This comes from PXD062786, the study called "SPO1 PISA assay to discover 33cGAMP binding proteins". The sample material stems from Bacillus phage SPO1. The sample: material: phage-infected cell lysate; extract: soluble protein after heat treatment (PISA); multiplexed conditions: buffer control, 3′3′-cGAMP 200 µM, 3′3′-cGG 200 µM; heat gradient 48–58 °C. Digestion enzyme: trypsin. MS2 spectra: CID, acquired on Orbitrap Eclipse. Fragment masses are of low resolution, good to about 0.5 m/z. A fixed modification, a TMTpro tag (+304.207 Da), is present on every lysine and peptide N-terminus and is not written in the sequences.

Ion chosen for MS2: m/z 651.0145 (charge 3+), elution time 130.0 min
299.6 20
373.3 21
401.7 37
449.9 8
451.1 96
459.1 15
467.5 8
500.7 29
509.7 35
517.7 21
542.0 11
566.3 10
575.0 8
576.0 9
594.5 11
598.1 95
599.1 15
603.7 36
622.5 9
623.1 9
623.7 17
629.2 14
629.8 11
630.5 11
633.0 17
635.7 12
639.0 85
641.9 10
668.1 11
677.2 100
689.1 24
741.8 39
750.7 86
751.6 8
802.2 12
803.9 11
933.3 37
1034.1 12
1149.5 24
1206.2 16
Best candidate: ALSLN[Deamidated]ETDGFM[Oxidation]K (prob. 95%)
Modifications: deamidation on N5 and oxidation on M11
Calculated mass: 1950.0265 Da
Error: -2.5 ppm
Share of listed intensity explained: 75%
Cleavages seen: 8 of 11
Neutral mass: 1950.022 Da
Annotated peaks:
677.2 b10²⁺
451.1 y1
598.1 y2
750.7 b11²⁺
741.8 b11-H2O²⁺
933.3 b6
401.7 y4²⁺
603.7 b9²⁺
509.7 y6²⁺
500.7 y6-H2O²⁺
689.1 b4
1149.5 b8
373.3 y3²⁺
517.7 b7²⁺
299.6 y2²⁺
599.1 y2 13C
459.1 y5²⁺
802.2 y4
668.1 b10-H2O²⁺
566.3 b8-H2O²⁺
576.0 b3
467.5 b6²⁺
575.0 b8²⁺